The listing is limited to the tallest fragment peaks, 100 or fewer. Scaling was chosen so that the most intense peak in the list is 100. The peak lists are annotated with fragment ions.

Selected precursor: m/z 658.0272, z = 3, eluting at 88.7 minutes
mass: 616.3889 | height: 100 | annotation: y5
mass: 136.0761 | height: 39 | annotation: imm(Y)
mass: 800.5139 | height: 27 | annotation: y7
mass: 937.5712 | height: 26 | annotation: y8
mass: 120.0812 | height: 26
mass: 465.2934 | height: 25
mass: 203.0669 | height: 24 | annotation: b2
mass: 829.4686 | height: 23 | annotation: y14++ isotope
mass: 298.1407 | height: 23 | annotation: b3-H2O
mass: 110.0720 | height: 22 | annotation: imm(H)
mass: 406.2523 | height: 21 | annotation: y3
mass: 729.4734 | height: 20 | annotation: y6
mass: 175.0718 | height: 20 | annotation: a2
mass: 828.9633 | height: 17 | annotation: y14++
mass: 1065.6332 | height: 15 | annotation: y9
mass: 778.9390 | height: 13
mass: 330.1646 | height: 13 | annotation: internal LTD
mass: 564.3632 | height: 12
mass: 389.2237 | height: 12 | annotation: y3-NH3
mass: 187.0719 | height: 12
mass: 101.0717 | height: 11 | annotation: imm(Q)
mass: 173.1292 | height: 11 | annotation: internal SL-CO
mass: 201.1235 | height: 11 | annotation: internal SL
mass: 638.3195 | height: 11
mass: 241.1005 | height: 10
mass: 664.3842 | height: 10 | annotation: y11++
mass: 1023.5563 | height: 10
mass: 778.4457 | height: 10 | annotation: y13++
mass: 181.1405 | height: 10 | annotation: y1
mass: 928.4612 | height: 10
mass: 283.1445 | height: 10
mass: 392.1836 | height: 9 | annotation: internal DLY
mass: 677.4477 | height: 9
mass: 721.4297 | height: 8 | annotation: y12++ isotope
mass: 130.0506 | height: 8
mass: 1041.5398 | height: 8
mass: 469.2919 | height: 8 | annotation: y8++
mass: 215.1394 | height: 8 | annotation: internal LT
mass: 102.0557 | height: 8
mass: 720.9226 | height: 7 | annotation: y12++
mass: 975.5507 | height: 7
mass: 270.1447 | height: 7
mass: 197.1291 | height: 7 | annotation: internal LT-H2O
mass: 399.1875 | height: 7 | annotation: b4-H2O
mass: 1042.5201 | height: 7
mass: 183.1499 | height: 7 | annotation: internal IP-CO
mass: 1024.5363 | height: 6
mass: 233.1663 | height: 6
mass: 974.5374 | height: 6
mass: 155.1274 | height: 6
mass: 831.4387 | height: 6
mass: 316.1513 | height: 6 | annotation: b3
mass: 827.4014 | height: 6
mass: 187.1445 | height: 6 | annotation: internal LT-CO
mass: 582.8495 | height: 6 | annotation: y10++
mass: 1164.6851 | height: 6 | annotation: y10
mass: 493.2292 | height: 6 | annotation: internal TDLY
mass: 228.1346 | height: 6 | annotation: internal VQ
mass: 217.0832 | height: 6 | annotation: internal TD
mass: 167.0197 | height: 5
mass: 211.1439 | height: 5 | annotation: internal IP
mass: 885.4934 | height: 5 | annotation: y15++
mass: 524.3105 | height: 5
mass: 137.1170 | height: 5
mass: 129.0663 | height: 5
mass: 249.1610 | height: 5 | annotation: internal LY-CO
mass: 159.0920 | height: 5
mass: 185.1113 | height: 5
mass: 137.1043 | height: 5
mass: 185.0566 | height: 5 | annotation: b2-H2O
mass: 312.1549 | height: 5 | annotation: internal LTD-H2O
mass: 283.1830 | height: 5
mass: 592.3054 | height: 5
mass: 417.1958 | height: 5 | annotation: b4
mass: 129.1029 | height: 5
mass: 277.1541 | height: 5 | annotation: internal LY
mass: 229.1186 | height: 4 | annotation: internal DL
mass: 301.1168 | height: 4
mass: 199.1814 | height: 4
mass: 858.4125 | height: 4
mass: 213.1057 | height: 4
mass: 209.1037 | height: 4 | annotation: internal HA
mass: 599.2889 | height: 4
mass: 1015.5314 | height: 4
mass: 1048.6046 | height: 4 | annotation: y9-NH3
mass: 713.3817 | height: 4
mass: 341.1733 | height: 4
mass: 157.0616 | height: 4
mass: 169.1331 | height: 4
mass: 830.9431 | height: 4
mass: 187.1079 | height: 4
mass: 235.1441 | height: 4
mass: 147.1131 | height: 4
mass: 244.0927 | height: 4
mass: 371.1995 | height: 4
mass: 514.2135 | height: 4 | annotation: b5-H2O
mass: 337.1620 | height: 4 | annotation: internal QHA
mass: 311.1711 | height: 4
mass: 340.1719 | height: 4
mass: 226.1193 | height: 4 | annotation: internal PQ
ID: DSLTDLYVQHAIPLPQR(+6.02)
Probability: 99%
Modifications: a heavy SILAC label on R17 | Theoretical neutral mass: 1971.0521 Da | Source protein: Ashwin (C2orf49, Q9BVC5) | Location: 47-63 | Species: Homo sapiens | Observed mass: 1971.060 Da | Residues the ladder does not order: D1-S2, P13-L14, P15-Q16

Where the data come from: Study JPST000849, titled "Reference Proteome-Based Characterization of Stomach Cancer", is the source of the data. The biological material was derived from Homo sapiens. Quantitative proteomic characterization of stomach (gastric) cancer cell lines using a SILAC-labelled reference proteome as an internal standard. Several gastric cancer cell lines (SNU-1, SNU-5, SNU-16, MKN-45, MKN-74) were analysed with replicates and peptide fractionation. The digestion used trypsin. Recorded with HCD fragmentation (instrument: Q Exactive).